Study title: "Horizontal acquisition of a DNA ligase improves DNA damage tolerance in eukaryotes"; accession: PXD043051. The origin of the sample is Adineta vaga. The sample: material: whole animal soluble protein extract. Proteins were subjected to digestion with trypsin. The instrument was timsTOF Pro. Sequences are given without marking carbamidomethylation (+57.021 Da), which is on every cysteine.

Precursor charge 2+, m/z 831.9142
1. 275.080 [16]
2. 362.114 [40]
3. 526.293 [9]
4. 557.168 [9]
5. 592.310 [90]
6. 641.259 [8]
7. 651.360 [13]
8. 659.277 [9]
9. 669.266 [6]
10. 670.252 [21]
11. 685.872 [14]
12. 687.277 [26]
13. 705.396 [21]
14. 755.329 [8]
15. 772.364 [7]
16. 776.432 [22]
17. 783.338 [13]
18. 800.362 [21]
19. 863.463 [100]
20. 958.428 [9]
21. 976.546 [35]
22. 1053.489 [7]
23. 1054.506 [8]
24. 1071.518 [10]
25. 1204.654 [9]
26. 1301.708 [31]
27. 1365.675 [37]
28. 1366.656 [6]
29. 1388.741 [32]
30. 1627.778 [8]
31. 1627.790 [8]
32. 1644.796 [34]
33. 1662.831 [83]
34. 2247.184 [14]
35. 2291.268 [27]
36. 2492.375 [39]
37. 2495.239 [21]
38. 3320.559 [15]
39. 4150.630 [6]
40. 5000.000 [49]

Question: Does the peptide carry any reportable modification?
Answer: Modifications to report: none.

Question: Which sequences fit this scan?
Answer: CNSPDLISALPNSFK
Confidence in the match: very strong, 99%
Close rivals: -

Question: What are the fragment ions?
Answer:
275.080	b2
362.114	b3
557.168	b5-17
592.310	y5
651.360	y12^2+
669.266	b6-18
670.252	b6-17
685.872	y13-18^2+
687.277	b6
705.396	y6
772.364	a7
776.432	y7
783.338	b7-17
800.362	b7
863.463	y8
958.428	b9
976.546	y9
1071.518	b10
1204.654	y11
1301.708	y12
1388.741	y13

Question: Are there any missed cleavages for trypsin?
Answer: None were missed.

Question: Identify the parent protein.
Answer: Sodefrin repeats C (B3VZZ3), residues 114 to 128 (other genes whose proteins hold it: 1).

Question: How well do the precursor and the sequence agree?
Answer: The calculated m/z is 831.9114, so the error is +3.3 ppm.